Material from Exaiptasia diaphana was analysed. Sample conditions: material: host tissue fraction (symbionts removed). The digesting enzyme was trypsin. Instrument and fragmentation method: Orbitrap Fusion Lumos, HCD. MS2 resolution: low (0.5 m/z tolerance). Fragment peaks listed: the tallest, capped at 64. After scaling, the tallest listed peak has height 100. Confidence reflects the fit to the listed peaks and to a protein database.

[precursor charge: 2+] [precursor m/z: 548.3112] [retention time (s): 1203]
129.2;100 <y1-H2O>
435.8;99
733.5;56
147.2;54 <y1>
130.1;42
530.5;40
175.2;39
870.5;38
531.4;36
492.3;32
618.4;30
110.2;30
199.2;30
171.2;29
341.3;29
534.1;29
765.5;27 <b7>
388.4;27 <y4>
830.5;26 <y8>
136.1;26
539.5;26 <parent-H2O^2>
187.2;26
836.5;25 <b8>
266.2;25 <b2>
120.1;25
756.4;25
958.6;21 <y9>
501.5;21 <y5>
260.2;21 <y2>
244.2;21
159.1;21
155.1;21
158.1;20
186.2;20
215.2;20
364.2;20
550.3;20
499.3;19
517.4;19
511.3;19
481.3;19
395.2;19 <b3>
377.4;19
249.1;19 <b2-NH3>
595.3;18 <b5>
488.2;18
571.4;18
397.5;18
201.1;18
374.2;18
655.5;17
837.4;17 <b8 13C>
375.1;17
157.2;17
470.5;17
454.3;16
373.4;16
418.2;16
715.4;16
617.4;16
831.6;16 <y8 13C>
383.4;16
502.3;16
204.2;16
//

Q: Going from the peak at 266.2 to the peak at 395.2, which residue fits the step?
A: The step is 129.0; glutamate (E) has residue mass 129.0 and matches it.

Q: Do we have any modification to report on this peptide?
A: No modification to report.

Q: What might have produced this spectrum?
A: HQETVIGALK
Confidence in the match: 99%
Competing matches: none

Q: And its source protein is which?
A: AP-2 complex subunit alpha (A0A913XM34), residues 365 to 374.

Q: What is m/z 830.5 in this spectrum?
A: The peak at m/z 830.5 is assigned to y8, which represents the last 8 residues (ETVIGALK), charge 1+.

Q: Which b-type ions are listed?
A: b2, b3, b5, b7 and b8.

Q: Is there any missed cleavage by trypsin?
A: It has none.